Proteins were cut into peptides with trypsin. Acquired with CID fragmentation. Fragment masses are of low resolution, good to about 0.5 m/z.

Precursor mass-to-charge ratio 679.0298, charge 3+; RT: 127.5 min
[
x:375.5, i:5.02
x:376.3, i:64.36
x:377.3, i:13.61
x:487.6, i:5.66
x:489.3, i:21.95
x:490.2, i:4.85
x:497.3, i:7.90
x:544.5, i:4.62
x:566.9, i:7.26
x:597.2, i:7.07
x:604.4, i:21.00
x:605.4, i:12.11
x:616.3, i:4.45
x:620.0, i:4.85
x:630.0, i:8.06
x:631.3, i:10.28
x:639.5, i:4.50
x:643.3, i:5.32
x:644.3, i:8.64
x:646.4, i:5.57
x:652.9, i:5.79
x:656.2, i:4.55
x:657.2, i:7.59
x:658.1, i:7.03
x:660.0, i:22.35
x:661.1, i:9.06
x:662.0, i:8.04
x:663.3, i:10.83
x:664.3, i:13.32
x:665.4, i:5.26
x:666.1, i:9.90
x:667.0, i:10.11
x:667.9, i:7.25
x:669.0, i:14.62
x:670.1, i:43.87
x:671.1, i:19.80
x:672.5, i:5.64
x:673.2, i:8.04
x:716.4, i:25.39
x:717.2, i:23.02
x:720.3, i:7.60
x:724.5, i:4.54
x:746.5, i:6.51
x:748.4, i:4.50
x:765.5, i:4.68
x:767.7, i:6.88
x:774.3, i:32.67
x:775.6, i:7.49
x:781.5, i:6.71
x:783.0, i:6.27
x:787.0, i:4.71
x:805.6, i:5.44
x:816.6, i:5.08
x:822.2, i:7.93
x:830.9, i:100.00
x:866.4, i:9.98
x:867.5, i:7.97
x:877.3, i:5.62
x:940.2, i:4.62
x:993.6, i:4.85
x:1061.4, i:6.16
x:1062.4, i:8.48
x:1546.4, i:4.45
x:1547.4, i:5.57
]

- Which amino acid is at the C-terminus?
  It is lysine (K).

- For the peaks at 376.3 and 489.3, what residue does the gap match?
  The separation is 113.0, consistent with leucine or isoleucine (L/I) at residue mass 113.1.

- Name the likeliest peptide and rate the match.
  NGYSC(+57.02)VPVALAEGLDIK(+229.16)
ID confidence: confident, 99%

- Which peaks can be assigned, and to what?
  * 376.3 = y1
* 377.3 = y1 isotope
* 489.3 = y2
* 490.2 = y2 isotope
* 544.5 = y8^2
* 566.9 = b11^2
* 604.4 = y3
* 631.3 = b12^2
* 660.0 = b13^2
* 663.3 = b6-H2O
* 664.3 = b6-NH3
* 665.4 = b6-NH3 isotope
* 669.0 = y11-H2O^2
* 673.2 = p-H2O^3
* 716.4 = b14^2
* 774.3 = y5
* 830.9 = b16^2
* 877.3 = b8
* 1061.4 = b10

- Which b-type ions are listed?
  b8, b10, b11, b12, b13, b14 and b16.

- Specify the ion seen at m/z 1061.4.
  The ion b10 gives the peak at m/z 1061.4; it corresponds to the first 10 residues (NGYSCVPVAL), charge 1+.

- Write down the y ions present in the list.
  y1, y2, y3, y5 and y8.

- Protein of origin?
  Lysine-specific histone demethylase 1A (KDM1A, O60341, Homo sapiens), residues 569 to 585; it is shared, with other genes numbering 1.